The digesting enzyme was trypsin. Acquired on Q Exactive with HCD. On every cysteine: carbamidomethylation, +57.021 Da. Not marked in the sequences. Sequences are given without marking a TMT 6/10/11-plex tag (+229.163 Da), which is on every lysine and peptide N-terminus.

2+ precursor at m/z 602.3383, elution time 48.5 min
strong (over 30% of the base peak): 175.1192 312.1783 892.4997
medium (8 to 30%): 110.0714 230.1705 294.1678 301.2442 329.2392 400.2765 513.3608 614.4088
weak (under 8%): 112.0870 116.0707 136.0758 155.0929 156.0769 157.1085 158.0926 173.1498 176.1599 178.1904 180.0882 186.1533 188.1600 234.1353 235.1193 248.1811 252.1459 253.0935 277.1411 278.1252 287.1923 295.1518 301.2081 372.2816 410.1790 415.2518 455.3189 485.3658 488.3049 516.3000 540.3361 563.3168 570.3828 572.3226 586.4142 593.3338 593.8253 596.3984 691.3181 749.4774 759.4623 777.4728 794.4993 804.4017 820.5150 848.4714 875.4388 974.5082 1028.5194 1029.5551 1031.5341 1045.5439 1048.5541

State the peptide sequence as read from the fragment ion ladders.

The precursor has m/z 602.3383 and charge 2+, which gives a neutral mass of 1202.662 Da.

y ions, from the C-terminus, starting at water plus a proton (19.018):
y1 175.1192: +156.1014 = R
y2 312.1783: +137.0591 = H
y ion 691.3181: +379.1398 = a gap, left open
y ion 804.4017: +113.0836 = L/I
y ion 875.4388: +71.0371 = A
The last y ion falls 328.23 short of MH+, which corresponds to V with the terminal +229.16

We read the b series from the N-terminus, starting from a proton (1.007):
b1 329.2392: +328.2319 = V with the terminal +229.16
b2 400.2765: +71.0373 = A
b3 513.3608: +113.0843 = L/I
b4 614.4088: +101.0480 = T
b5 777.4728: +163.0640 = Y
b6 892.4997: +115.0269 = D
b7 1029.5551: +137.0554 = H
Whole peptide (MH+, less water) minus the last b ion: 156.10 = R

Matched peptide: VALTYDHR. Calculated mass: 1202.661 Da. The masses do not tell L from I, so that choice is not read from the ladders.

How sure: confident
Ion assignments: y2 312.1783; b6 892.4997; y1 175.1192; whole tag 230.1705; b2 400.2765; b1 329.2392; b3 513.3608; H immonium 110.0714; a1 301.2442; b4 614.4088; y2-18 294.1678; y2-17 295.1518; y7 875.4388; y1-17 158.0926; p-18^2 593.3338; b5 777.4728; a3 485.3658; b4-18 596.3984; y1-18 157.1085; a2 372.2816; int DH 253.0935; Y immonium 136.0758; b5-18 759.4623; y6 804.4017; p-17^2 593.8253; R-17 immonium 112.0870; a5 749.4774; y3-17 410.1790; y5 691.3181; a4 586.4142; b7 1029.5551